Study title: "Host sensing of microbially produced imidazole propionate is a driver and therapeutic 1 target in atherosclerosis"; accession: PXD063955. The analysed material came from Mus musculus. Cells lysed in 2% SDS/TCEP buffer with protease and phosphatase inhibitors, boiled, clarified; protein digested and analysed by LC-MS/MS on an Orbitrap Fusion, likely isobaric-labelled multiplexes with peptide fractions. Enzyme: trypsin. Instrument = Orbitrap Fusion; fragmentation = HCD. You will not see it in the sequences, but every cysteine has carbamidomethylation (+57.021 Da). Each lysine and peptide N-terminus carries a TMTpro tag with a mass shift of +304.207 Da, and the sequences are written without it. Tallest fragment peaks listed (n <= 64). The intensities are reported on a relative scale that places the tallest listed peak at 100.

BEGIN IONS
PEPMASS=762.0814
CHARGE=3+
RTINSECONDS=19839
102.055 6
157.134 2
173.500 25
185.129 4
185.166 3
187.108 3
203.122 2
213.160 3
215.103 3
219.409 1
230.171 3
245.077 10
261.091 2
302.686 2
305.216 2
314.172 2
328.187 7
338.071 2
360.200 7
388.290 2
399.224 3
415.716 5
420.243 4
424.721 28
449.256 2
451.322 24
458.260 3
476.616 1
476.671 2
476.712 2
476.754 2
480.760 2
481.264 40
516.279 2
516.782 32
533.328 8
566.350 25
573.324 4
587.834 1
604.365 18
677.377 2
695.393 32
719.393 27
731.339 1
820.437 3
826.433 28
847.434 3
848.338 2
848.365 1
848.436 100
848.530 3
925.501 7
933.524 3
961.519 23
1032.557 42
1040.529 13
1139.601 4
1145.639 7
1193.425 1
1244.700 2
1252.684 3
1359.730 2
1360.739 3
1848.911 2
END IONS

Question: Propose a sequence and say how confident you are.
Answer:
1. DLADELALVDVMEDK (99%)

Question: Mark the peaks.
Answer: 102.055 is Imm-E | 157.134 is LA-28 internal | 185.129 is LA internal | 185.166 is LV-28 internal | 187.108 is VD-28 internal | 213.160 is LV internal | 215.103 is VD internal | 245.077 is DE internal | 261.091 is ME internal | 305.216 is whole tag | 314.172 is ELA internal | 328.187 is LVD internal | 399.224 is ALVD internal | 420.243 is b1 | 451.322 is y1 | 533.328 is b2 | 566.350 is y2 | 604.365 is b3 | 677.377 is y3-18 | 695.393 is y3 | 719.393 is b4 | 820.437 is a5 | 826.433 is y4 | 848.436 is b5 | 925.501 is y5 | 933.524 is a6 | 961.519 is b6 | 1032.557 is b7 | 1040.529 is y6 | 1139.601 is y7 | 1145.639 is b8 | 1244.700 is b9 | 1252.684 is y8 | 1359.730 is b10 | 1360.739 is b10+i

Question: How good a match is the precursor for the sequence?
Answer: Calculation gives m/z 762.0794, hence an error of +2.6 ppm.

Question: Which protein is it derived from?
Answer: L-lactate dehydrogenase A chain (Ldha, P06151), residues 43 to 57.

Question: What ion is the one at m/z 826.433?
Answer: At m/z 826.433: y4, corresponding to the last 4 residues (MEDK), charge 1+.